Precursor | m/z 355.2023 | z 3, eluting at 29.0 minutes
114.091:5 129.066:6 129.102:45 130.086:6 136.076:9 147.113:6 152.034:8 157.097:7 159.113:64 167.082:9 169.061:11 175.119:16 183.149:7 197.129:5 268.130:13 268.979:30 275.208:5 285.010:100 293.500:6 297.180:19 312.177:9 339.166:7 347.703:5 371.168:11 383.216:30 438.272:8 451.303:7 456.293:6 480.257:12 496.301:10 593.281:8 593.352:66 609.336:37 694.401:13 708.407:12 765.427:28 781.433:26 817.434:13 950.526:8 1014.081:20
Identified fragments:
147.113	y_1+ +K
275.208	y_2+ +K
438.272	y_3+ +Y
609.336	y_5+ +GN
708.407	y_6+ +V
765.427	y_7+ +G
383.216	y_7++
129.102	y_1-H2O+
130.086	y_1-NH3+
169.061	b_2-NH3+
339.166	b_4-NH3+
136.076	immonium Y
Plausible peptides:
* GQLGVGNYKK, firm, 99%
Bond coverage: 6 of 9 | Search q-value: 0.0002 | From protein: Serine/threonine-protein kinase Nek9 (NEK9, Q8TD19) | Protein positions: 627-636 | Observed mass: 1062.585 Da | Residues whose order the peaks leave open: G1-L3, G6-N7
Probable co-eluting peptide: SVPSTPIAHR [z=3] - y_1+ 175.119, y_2+ 312.177, y_4+ 496.301, y_5+ 593.352, y_6+ 694.401, y_7+ 781.433

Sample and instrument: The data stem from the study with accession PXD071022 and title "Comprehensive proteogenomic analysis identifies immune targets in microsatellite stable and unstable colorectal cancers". Sampled organism(s): Homo sapiens. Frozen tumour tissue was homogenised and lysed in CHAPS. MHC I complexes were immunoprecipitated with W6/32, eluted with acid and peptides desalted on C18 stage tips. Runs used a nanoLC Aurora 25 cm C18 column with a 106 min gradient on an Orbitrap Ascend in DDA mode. Sample details: material: primary tumor tissue (colon); clinical group: gastrointestinal stromal tumor; extract: HLA class I peptides (W6/32 immunoprecipitation). The experiment did not involve protease digestion of the sample. Instrument of acquisition: Orbitrap Ascend.